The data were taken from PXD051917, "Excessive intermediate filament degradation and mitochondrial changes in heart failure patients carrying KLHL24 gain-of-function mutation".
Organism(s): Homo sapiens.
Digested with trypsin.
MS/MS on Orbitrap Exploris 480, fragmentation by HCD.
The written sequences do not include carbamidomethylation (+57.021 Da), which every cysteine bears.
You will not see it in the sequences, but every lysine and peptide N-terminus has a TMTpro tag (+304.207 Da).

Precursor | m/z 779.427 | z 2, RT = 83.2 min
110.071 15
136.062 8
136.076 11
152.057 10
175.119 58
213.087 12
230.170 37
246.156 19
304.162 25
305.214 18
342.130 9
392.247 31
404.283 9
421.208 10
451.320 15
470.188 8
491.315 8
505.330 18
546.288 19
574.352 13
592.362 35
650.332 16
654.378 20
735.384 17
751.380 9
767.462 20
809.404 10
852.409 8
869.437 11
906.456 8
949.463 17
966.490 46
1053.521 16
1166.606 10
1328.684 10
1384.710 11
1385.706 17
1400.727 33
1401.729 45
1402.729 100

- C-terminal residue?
  Arginine, R.

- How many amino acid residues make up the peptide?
  11 residues in total.

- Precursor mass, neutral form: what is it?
  The neutral mass is 1556.839 Da, from (m/z − 1.00728) × 2.

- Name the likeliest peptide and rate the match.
  SLSPPPELEER (prob. 99%)

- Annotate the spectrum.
  y1 (175.12), y2 (304.16), whole tag (305.21), b1 (392.25), PPPE internal (421.21), b2 (505.33), y4 (546.29), b3-H2O (574.35), b3 (592.36), y7-NH3 (852.41), y7 (869.44), y8-NH3 (949.46), y8 (966.49), y9 (1053.52), y10 (1166.61)

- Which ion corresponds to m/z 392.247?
  m/z 392.247 is labelled b1, which refers to the first residue (S), charge 1+.

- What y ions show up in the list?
  y1, y2, y4, y7, y8, y9 and y10.